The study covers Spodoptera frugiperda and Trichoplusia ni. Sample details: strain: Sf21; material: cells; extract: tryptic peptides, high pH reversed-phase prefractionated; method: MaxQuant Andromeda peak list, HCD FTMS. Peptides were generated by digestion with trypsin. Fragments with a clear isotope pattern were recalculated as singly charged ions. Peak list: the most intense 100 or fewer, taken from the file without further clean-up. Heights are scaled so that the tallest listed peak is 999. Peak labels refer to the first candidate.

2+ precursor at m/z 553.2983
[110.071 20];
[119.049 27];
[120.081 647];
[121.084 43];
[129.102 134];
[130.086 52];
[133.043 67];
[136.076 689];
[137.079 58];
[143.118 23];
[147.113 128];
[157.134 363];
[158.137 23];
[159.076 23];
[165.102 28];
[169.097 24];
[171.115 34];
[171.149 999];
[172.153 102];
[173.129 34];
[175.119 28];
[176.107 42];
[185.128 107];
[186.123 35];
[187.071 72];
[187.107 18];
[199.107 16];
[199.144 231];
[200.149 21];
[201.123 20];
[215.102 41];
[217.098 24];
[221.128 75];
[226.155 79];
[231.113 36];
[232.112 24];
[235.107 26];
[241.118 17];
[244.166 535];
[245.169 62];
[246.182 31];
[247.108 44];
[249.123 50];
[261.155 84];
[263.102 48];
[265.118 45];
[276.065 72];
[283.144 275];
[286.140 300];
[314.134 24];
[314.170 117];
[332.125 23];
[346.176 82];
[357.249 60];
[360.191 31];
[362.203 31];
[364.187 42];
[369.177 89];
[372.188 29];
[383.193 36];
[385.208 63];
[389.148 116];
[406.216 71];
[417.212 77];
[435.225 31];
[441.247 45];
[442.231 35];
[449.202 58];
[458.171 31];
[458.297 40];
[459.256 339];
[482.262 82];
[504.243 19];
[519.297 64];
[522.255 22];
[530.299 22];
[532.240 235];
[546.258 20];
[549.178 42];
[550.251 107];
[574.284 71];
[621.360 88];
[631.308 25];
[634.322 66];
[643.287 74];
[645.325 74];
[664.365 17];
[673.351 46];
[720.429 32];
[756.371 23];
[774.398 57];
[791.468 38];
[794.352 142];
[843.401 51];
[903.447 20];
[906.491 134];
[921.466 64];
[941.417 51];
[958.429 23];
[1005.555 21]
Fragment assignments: 147.113 (y1 +K), 261.155 (y2 +N), 362.203 (y3 +T), 459.256 (y4 +P), 574.284 (y5 +D), 673.351 (y6 +V), 774.398 (y7 +T), 921.466 (y8 +F), 185.128 (b2 +AI), 129.102 (y1-H2O), 130.086 (y1-NH3), 441.247 (y4-H2O), 442.231 (y4-NH3), 157.134 (a2), 314.134 (internal DPT), 120.081 (immonium F), 121.084 (immonium F M+1), 158.137 (a2 M+1)
Best match: AIFTVDPTNK
ID confidence: secure
Elemental formula: C50H80N12O16; Monoisotopic mass: 1104.5815 Da; Matched intensity: 25%; Cleavages seen: 8 of 9